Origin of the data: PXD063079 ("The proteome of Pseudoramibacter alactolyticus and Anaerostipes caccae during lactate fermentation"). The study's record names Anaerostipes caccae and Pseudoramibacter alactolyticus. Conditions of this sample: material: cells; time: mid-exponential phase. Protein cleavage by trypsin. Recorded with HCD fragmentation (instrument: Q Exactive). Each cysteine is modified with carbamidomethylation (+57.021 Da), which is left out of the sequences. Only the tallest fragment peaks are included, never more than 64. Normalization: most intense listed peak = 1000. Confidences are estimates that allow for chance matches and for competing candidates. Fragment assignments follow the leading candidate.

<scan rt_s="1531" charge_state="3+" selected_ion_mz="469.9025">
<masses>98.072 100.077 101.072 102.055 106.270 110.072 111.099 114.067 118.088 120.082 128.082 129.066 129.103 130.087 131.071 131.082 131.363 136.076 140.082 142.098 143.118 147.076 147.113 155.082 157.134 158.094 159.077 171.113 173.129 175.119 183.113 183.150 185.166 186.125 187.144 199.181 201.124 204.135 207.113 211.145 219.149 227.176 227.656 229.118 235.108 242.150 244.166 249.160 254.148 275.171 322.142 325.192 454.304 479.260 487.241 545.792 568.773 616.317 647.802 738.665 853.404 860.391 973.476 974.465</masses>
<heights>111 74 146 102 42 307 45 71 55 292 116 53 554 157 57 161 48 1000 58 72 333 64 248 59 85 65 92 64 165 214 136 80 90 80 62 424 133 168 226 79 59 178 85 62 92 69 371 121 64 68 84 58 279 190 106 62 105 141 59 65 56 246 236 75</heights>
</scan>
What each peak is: [(147.113, "y1"), (204.135, "y2"), (275.171, "y3"), (479.260, "y5"), (616.317, "y6"), (860.391, "y8"), (973.476, "y9"), (487.241, "y9(2+)"), (568.773, "y10(2+)"), (647.802, "y12(2+)"), (201.124, "b2"), (129.103, "y1-H2O"), (130.087, "y1-NH3"), (186.125, "y2-H2O"), (183.113, "b2-H2O"), (254.148, "b3-H2O"), (173.129, "a2"), (244.166, "a3"), (101.072, "int. AG-CO"), (129.066, "int. AG"), (131.082, "int. SA-CO"), (159.077, "int. SA"), (207.113, "int. AY-CO"), (229.118, "int. LD"), (235.108, "int. AY"), (322.142, "int. SAY"), (102.055, "E immonium"), (110.072, "H immonium"), (120.082, "F immonium"), (136.076, "Y immonium")]
Assignment: ISAYLDEHGFAGK (confidence 99%)
Mods: none; Chemical formula: C64H94N16O20; Calculated monoisotopic mass: 1406.6830 Da; Matched intensity: 63%; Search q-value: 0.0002; Taxon: Anaerostipes caccae; Measured neutral mass: 1406.686 Da